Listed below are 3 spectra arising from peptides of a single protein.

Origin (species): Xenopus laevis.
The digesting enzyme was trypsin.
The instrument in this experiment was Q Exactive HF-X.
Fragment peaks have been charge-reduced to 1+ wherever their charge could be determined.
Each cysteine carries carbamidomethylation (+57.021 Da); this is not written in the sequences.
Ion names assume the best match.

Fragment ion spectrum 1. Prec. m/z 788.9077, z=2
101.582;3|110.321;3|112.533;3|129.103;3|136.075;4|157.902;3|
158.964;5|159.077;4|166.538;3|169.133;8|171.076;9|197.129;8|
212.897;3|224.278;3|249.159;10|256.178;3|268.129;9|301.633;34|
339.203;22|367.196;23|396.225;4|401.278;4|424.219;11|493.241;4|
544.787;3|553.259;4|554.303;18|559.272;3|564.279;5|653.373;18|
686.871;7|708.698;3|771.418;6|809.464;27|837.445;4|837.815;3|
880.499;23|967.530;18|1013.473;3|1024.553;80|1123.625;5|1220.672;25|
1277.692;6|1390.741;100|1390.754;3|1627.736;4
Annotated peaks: 554.303 -> y6+, 653.373 -> y7+, 809.464 -> y9+, 880.499 -> y10+, 967.530 -> y11+, 1024.553 -> y12+, 1123.625 -> y13+, 1220.672 -> y14+, 1277.692 -> y15+, 1390.741 -> y16+, 553.259 -> b6+, 686.871 -> y16-H2O++, 159.077 -> a2+, 169.133 -> int(PV-CO), 171.076 -> int(P[Oxidation]G), 197.129 -> int(PV), 268.129 -> int(P[Oxidation]GP), 367.196 -> int(P[Oxidation]GPV), 424.219 -> int(P[Oxidation]GPVG)
Candidates: {"GEP[Oxidation]GPVGSAGVVGPAGPR": "high, 90%"}

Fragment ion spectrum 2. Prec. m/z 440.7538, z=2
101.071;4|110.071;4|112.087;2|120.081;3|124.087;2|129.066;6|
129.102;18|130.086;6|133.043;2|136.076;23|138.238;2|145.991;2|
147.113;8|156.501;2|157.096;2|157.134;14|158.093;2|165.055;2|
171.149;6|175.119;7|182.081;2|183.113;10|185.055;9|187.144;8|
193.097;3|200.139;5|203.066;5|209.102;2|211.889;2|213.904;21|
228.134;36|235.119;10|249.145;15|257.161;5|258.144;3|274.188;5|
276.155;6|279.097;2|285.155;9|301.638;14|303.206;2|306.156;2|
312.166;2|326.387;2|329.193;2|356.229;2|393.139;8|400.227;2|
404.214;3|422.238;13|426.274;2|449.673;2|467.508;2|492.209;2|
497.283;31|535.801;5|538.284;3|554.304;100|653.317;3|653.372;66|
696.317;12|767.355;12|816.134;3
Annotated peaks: 175.119 -> y1+, 329.193 -> y3+, 400.227 -> y4+, 497.283 -> y5+, 249.145 -> y5++, 554.304 -> y6+, 653.372 -> y7+, 129.066 -> b2+, 228.134 -> b3+, 158.093 -> y1-NH3+, 312.166 -> y3-NH3+, 101.071 -> a2+, 200.139 -> a3+, 129.102 -> int(GV-CO), 157.096 -> int(GV), 112.087 -> Imm-R-NH3
Candidates: {"AGVVGPAGPR": "very high, 99%"}

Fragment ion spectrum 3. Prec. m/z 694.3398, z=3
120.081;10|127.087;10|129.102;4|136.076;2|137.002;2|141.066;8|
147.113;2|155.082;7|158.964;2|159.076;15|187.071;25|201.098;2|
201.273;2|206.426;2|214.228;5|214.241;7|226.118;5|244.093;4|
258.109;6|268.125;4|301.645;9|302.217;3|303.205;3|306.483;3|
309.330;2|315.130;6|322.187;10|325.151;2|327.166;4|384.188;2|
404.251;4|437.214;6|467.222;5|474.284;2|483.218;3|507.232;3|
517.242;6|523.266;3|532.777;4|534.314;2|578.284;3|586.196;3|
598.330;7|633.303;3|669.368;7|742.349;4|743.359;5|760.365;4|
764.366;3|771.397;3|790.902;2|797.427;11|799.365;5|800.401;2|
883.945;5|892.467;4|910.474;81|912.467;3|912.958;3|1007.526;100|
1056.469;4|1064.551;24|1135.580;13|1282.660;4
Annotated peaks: 147.113 -> y1+, 303.205 -> y3+, 404.251 -> y4+, 598.330 -> y6+, 669.368 -> y7+, 797.427 -> y9+, 910.474 -> y10+, 1007.526 -> y11+, 1064.551 -> y12+, 532.777 -> y12++, 1135.580 -> y13+, 1282.660 -> y14+, 771.397 -> y17++, 883.945 -> y20++, 187.071 -> b2+, 258.109 -> b3+, 315.130 -> b4+, 483.218 -> b6+, 799.365 -> b10+, 129.102 -> y1-H2O+, 892.467 -> y10-H2O+, 790.902 -> y18-H2O++, 1056.469 -> b13-H2O+, 159.076 -> a2+, 127.087 -> int(GP-CO), 155.082 -> int(GP), 226.118 -> int(AGP), 325.151 -> int(GPP[Oxidation]G), 327.166 -> int(PAGT), 467.222 -> int(PP[Oxidation]GAAG), 507.232 -> int(P[Oxidation]GAAGH), 120.081 -> Imm-F
Candidates: {"GEAGPAGTTGFAGPP[Oxidation]GAAGHTGVK": "high, 90%"}

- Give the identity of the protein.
  Collagen type I alpha 2 L homeolog isoform X1 (col1a2.L, A0A1L8FVR5).

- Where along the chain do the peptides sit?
  GEAGPAGTTGFAGPPGAAGHTGVK (710-733), GEPGPVGSAGVVGPAGPR (974-991), AGVVGPAGPR (982-991).

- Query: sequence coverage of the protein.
  The peptides include 42 of the 1358 residues of the protein (3%).